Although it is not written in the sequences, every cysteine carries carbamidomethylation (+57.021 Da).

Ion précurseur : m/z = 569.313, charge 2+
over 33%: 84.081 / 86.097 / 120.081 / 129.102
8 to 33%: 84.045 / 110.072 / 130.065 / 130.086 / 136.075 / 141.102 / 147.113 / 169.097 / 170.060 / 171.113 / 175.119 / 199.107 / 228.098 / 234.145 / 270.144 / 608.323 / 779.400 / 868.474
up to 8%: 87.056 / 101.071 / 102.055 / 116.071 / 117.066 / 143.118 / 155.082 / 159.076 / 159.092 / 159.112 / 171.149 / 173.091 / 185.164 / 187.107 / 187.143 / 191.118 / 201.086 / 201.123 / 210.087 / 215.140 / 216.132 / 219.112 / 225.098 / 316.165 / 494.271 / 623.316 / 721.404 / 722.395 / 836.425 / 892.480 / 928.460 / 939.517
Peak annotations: y1 +K at 147.113; y2 +S at 234.145; y6 at 608.323; y7 +L at 721.404; y8 +F at 868.474; y9 +A at 939.517; b2 +TP at 199.107; b3 +A at 270.144; y1-H2O at 129.102; y1-NH3 at 130.086; y2-H2O at 216.132; a2 at 171.113; int(PA-CO) at 141.102; int(PA) at 169.097; int(AF-CO) at 191.118; int(LS) at 201.123; int(AF) at 219.112; int(PAF) at 316.165; imm(K-NH3) at 84.081; imm(L/I) at 86.097; imm(F) at 120.081
Sequences that fit: {"TPAFLSSSLSK": "99%"}
Modifications: none | Monoisotopic mass: 1136.6077 Da | Matched intensity: 65% | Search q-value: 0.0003 | Observed mass: 1136.611 Da | Stretches of unproven order: T1-P2, S6-L9

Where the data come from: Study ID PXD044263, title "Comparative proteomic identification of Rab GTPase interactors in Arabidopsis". The sample was obtained from Arabidopsis thaliana. Experimental condition: strain: Col-0; material: roots; treatment: naphthyl acetic acid; dose: 5 µM; time: 3 days after treatment (17 days growth); medium: 0.3x Murashige and Skoog, 1% sucrose, liquid; extract: anti-GFP co-immunoprecipitation of crosslinked microsomes. enzyme=trypsin. What were the spectra measured on? Q Exactive.